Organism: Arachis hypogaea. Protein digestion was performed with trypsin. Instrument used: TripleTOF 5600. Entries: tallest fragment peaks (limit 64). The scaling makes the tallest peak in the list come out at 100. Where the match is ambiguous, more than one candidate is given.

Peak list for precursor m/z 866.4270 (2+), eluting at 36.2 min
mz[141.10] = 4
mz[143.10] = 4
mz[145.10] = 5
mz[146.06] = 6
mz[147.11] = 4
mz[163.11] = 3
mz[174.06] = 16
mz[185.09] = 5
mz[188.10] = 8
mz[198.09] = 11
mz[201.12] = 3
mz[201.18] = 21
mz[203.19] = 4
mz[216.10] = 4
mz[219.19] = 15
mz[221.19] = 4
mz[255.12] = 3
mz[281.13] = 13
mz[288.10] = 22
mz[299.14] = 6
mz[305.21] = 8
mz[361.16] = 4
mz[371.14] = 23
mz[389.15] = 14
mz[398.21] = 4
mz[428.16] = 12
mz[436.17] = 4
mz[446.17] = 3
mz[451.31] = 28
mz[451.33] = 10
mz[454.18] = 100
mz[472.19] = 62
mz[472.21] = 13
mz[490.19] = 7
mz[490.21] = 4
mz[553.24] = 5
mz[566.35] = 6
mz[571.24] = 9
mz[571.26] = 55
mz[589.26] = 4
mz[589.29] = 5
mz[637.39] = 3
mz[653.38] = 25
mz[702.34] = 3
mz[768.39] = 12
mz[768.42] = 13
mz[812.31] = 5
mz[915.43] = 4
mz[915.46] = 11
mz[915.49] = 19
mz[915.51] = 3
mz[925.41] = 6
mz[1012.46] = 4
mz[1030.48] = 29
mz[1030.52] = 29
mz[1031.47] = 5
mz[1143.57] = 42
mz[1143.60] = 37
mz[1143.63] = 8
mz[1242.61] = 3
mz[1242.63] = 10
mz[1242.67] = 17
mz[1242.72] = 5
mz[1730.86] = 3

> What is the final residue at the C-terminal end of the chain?
Lysine, symbol K.

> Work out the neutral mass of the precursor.
Multiplying (m/z − 1.00728) by 2 gives a neutral mass of 1730.839 Da.

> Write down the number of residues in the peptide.
A total of 12 residues.

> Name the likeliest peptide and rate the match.
* (+42.01)-MNTTVLDFDSDK(+304.21): almost certain, 99%

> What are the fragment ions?
a1+ 146.06; b1+ 174.06; internal NT-CO 188.10; internal NT-H2O 198.09; internal TV 201.12; internal NT 216.10; b2+ 288.10; intact tag 305.21; a3+ 361.16; b3-H2O+ 371.14; b3+ 389.15; y1+ 451.31; b4-H2O+ 472.19; b4+ 490.19; y2+ 566.35; b5-H2O+ 571.26; b5+ 589.26; y3+ 653.38; b6+ 702.34; y4+ 768.42; y5+ 915.49; y6+ 1030.48; y7+ 1143.57; y8+ 1242.67

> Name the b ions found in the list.
b1, b2, b3, b4, b5 and b6.

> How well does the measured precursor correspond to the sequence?
The calculated m/z comes out at 866.4243, for an error of +3.2 ppm.